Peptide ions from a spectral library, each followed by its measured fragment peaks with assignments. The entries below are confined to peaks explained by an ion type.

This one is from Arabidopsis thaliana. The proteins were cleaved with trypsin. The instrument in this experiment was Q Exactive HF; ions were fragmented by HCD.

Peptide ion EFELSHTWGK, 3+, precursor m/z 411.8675
102.055 0.326 a1
110.072 0.161 immonium H
120.081 1.000 immonium F
129.102 0.240 y1-H2O
130.087 0.115 y1-NH3
147.113 0.174 y1
173.128 0.029 internal LS-CO
186.124 0.041 y2-H2O
187.108 0.027 y2-NH3
197.105 0.024 internal SH-CO
201.124 0.035 internal LS
204.134 0.272 y2
215.139 0.281 internal EL-CO
225.098 0.177 internal SH
225.123 0.046 internal EL-H2O
243.133 0.040 internal EL
249.123 0.226 a2
259.108 0.242 b2-H2O
277.118 0.043 b2
305.659 0.089 y5-H2O++
314.665 0.282 y5++
326.146 0.026 internal SHT
349.174 0.129 y6-H2O++
358.179 0.443 y6++
388.149 0.036 b3-H2O
390.211 0.182 y3
405.718 0.044 y7-H2O++
414.722 0.280 y7++
470.238 0.579 y8-H2O++
479.244 0.055 y8++
491.261 0.364 y4
512.227 0.030 internal SHTW
610.316 0.040 y5-H2O
628.317 0.133 y5
715.352 0.249 y6
828.445 0.037 y7
Reliability: very strong